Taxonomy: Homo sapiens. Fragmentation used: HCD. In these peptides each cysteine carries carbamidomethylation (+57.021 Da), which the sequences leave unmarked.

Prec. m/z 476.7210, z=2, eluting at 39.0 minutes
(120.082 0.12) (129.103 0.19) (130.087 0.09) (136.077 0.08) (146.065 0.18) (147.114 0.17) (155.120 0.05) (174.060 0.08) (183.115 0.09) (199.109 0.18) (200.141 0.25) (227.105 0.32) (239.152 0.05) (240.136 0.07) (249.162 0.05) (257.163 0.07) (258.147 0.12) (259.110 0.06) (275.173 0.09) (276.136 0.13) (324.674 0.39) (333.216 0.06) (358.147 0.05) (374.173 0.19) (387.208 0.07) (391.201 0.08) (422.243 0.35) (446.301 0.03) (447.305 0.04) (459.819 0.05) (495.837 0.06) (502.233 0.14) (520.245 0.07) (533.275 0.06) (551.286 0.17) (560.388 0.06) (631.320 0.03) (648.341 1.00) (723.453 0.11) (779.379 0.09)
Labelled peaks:
- y1, 147.114
- y2, 275.173
- y3, 422.243
- y4, 551.286
- y5, 648.341
- y5²⁺, 324.674
- y6, 779.379
- b1, 174.060
- y1-H2O, 129.103
- y1-NH3, 130.087
- y2-H2O, 257.163
- y2-NH3, 258.147
- y4-H2O, 533.275
- y5-NH3, 631.320
- a1, 146.065
- PE-CO internal, 199.109
- PE internal, 227.105
- FQ internal, 276.136
- MPE internal, 358.147
- PEF internal, 374.173
- PEFQ internal, 502.233
- immonium F, 120.082
Best match: (+42.01)-MMPEFQK
Assignment confidence: 0.99
Chemical formula: C42H65N9O12S2
Calculated mass: 951.4194 Da
Error: +8.4 ppm
Share of listed intensity explained: 77%
Cleavages seen: 6 of 6
Source protein: Cytosolic 5'-nucleotidase 3A (NT5C3A, Q9H0P0)
Residues: 51-57
Protein's organism: Homo sapiens
Neutral mass: 951.427 Da
Residues the ladder does not order: none